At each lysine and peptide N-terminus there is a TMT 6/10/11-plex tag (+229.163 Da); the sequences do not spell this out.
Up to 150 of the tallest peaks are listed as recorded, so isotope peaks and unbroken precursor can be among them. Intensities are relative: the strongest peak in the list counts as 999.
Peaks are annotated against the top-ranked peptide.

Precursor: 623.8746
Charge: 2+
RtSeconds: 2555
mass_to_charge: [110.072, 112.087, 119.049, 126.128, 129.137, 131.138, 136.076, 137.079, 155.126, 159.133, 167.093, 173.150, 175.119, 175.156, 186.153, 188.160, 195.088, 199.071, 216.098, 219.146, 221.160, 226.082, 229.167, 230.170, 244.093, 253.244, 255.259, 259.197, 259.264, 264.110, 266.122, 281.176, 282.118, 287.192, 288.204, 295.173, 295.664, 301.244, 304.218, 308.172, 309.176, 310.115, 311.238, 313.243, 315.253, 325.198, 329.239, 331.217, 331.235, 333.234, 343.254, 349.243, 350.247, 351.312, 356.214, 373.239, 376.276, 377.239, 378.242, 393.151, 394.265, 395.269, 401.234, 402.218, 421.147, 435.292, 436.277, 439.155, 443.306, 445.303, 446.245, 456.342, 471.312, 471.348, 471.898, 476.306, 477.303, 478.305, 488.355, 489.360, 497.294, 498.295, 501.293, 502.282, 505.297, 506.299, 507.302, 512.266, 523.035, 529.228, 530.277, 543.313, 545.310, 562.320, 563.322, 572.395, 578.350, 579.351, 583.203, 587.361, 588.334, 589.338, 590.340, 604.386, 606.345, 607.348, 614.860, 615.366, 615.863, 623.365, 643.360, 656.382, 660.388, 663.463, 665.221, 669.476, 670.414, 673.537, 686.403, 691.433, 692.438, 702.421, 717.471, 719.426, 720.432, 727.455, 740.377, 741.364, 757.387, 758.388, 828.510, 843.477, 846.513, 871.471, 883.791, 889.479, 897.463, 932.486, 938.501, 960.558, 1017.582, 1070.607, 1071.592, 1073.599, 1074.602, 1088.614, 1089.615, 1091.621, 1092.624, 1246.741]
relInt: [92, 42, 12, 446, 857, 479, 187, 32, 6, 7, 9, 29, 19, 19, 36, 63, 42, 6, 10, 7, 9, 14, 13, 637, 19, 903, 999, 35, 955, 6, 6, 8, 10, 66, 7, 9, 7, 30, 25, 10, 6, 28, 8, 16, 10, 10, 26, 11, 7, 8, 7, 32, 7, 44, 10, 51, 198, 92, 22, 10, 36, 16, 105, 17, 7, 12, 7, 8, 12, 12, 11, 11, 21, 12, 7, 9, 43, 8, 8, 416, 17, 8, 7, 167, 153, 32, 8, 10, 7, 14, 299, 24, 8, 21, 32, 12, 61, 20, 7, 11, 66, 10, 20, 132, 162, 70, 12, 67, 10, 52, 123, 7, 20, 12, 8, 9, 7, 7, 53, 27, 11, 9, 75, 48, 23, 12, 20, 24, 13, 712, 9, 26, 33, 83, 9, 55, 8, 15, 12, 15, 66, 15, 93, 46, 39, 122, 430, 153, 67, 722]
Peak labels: 376.276 [y(1)], 489.360 [y(2)], 604.386 [y(3)], 717.471 [y(4)], 846.513 [y(5)], 960.558 [y(6)], 287.192 [b(1)], 401.234 [b(2)], 530.277 [b(3)], 643.360 [b(4)], 758.388 [b(5)], 871.471 [b(6)], 471.348 [y(2)-H2O], 587.361 [y(3)-NH3], 828.510 [y(5)-H2O], 512.266 [b(3)-H2O], 740.377 [b(5)-H2O], 741.364 [b(5)-NH3], 259.197 [a(1)], 373.239 [a(2)], 502.282 [a(3)], 843.477 [a(6)], 615.366 [precursor-NH3++], 1246.741 [precursor], 230.170 [intact tag], 126.128 [tag reporter], 129.137 [tag reporter], 131.138 [tag reporter], 615.863 [precursor-NH3++ isotope]
Sequence: GNELDLK
Conf.: 99%
Mods: only the fixed ones
Formula: C49[13C]8H97N11[15N]2O17
Precursor mass error: +1.0 ppm
Observed mass: 1245.735 Da
Residues whose order the peaks leave open: none

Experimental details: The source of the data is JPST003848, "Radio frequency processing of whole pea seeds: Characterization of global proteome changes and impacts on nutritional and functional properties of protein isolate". Taxon: Lathyrus oleraceus subsp. oleraceus. Conditions of this sample: material: seed protein isolate. Digestion enzyme: trypsin. The experiment used Q Exactive as its mass spectrometer.